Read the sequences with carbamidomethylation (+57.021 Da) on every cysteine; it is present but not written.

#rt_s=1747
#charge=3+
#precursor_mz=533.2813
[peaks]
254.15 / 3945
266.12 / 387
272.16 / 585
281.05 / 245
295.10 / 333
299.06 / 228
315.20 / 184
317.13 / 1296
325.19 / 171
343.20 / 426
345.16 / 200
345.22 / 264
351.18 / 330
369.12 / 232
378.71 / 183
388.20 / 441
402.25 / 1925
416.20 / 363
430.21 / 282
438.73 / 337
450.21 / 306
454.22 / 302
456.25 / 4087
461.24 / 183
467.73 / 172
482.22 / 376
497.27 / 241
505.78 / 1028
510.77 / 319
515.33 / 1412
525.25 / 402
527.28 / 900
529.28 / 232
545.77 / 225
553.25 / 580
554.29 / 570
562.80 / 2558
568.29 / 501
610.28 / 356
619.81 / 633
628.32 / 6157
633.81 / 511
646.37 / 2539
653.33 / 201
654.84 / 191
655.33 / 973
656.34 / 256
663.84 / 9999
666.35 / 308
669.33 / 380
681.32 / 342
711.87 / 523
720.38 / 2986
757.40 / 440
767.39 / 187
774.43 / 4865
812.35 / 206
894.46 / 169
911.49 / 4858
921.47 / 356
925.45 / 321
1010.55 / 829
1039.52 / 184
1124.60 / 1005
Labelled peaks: [(254.15, "b3-H2O+"), (266.12, "internal HQ"), (272.16, "b3+"), (315.20, "a4+"), (317.13, "internal AMN"), (325.19, "b4-H2O+"), (343.20, "b4+"), (345.16, "internal MNV"), (345.22, "y3+"), (351.18, "internal NVH"), (402.25, "y4+"), (416.20, "internal AMNV"), (430.21, "internal LAMN"), (456.25, "y8++"), (467.73, "b9-H2O++"), (482.22, "internal MNVH"), (497.27, "y9-NH3++"), (505.78, "y9++"), (515.33, "y5+"), (527.28, "p-H2O+++"), (554.29, "y10-NH3++"), (562.80, "y10++"), (619.81, "y11-NH3++"), (628.32, "y11++"), (646.37, "y6+"), (655.33, "y12-NH3++"), (663.84, "y12++"), (669.33, "b7-H2O+"), (711.87, "y13-NH3++"), (720.38, "y13++"), (757.40, "y7-NH3+"), (774.43, "y7+"), (894.46, "y8-NH3+"), (911.49, "y8+"), (1010.55, "y9+"), (1124.60, "y10+")]
Candidate: GTLAMNVHQMLGGIR
Probability: 99%
Mods: none | Elemental formula: C67H116N22O19S2 | Monoisotopic mass: 1596.8229 Da | Mass error: -0.5 ppm | Matched intensity: 87% | Organism: Myxococcus xanthus | Neutral mass: 1596.822 Da

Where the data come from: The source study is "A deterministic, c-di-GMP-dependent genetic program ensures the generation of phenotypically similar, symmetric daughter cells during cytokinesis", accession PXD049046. The sample under study is from Myxococcus xanthus. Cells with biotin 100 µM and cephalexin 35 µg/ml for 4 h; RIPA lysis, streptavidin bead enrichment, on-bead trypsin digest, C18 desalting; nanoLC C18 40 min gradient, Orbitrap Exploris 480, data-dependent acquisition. Recorded for this sample: material: cells; treatment: biotin 100 µM and cephalexin 35 µg/ml; time: 4 h; medium: 1% CTT liquid medium; extract: streptavidin enrichment of biotinylated proteins, on-bead tryptic digest. Digestion was done with trypsin. Measured on Orbitrap Exploris 480 (HCD).